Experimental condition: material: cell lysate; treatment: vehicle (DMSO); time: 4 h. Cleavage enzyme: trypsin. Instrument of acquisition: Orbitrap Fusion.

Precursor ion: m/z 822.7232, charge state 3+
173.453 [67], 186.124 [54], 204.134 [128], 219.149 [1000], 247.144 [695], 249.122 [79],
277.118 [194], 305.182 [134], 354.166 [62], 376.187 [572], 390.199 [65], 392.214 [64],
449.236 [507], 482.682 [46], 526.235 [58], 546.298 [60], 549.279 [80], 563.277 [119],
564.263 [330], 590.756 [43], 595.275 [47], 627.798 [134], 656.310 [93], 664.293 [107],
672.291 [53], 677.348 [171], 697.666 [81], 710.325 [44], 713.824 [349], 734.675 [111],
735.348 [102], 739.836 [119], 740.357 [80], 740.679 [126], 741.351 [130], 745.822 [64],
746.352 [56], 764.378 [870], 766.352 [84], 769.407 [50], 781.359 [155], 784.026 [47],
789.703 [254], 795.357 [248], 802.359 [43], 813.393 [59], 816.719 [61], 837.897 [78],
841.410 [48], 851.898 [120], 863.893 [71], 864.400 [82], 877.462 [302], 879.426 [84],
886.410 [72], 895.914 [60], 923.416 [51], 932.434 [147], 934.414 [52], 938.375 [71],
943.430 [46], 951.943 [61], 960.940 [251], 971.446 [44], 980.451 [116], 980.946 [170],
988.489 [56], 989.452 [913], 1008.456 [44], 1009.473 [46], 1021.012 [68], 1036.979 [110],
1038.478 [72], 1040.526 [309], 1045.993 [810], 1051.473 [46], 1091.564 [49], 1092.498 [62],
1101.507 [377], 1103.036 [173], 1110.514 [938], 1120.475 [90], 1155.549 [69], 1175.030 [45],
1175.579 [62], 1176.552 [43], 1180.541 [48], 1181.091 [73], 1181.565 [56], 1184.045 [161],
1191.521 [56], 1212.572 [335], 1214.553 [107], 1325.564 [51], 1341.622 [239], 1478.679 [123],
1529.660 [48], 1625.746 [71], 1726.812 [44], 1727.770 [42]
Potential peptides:
* VFELGGHTFHEGDYISLDGSTGK, firm
PTMs: none
Chemical formula: C110H160N28O37
Error: -0.9 ppm
Bonds covered: 21 of 22
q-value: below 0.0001
Organism: Enterocloster hominis
Neutral mass: 2465.148 Da
Residues the ladder does not order: G22-K23
Identified fragments:
| m/z | ion |
|---|---|
| 186.124 | y2-H2O |
| 204.134 | y2 |
| 219.149 | a2 |
| 247.144 | b2 |
| 249.122 | int. TF |
| 277.118 | int. FE |
| 305.182 | y3 |
| 376.187 | b3 |
| 392.214 | y4 |
| 449.236 | y5 |
| 546.298 | b5 |
| 563.277 | b10++ |
| 564.263 | y6 |
| 627.798 | b11++ |
| 656.310 | b12++ |
| 677.348 | y7 |
| 697.666 | y20+++ |
| 713.824 | b13++ |
| 739.836 | y14++ |
| 740.679 | y21+++ |
| 764.378 | y8 |
| 789.703 | y22+++ |
| 795.357 | b14++ |
| 816.719 | precursor-H2O+++ |
| 851.898 | b15++ |
| 863.893 | y16++ |
| 864.400 | y16++ 13C |
| 877.462 | y9 |
| 886.410 | b16-H2O++ |
| 923.416 | y17-H2O++ |
| 932.434 | y17++ |
| 960.940 | y18++ |
| 980.451 | y19-H2O++ |
| 980.946 | y19-NH3++ |
| 988.489 | b9 |
| 989.452 | y19++ |
| 1009.473 | b18++ |
| 1036.979 | y20-H2O++ |
| 1040.526 | y10 |
| 1045.993 | y20++ |
| 1101.507 | y21-H2O++ |
| 1110.514 | y21++ |
| 1155.549 | y11 |
| 1184.045 | y22++ |
| 1212.572 | y12 |
| 1341.622 | y13 |
| 1478.679 | y14 |
| 1625.746 | y15 |